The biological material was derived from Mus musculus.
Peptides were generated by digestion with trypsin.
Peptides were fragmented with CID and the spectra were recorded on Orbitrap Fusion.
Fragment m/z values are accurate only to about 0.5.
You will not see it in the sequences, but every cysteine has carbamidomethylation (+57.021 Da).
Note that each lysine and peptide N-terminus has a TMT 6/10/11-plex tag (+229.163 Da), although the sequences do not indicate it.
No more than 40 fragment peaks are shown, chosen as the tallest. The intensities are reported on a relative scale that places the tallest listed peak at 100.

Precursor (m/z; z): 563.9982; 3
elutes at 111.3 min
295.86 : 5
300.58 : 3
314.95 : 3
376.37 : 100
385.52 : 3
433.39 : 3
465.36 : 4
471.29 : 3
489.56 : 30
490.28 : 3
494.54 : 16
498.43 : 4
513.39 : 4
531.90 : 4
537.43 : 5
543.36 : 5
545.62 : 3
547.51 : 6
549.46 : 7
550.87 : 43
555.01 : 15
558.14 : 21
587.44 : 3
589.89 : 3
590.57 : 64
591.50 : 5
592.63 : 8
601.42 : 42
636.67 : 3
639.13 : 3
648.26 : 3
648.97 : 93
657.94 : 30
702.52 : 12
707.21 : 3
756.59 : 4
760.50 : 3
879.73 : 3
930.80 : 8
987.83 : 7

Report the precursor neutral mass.
1688.973 Da, found by subtracting 1.00728 from the m/z and multiplying the difference by 3.

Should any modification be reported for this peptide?
No, there is none to report.

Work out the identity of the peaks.
376.37 -> y1 +K, 489.56 -> y2 +L, 590.57 -> y3 +T, 702.52 -> b4, 930.80 -> b6 +PM, 987.83 -> b7 +G, 494.54 -> b7++, 550.87 -> b8++ +I, 601.42 -> b9++ +T, 657.94 -> b10++ +L, 648.97 -> b10-H2O++, 545.62 -> a3, 558.14 -> prec-H2O+++, 591.50 -> y3 isotope

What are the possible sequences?
1. ITEEPMGITLK, very strong, 99%

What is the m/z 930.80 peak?
For m/z 930.80, the assignment is b6: the first 6 residues (ITEEPM), charge 1+.

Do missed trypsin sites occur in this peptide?
No missed cleavages.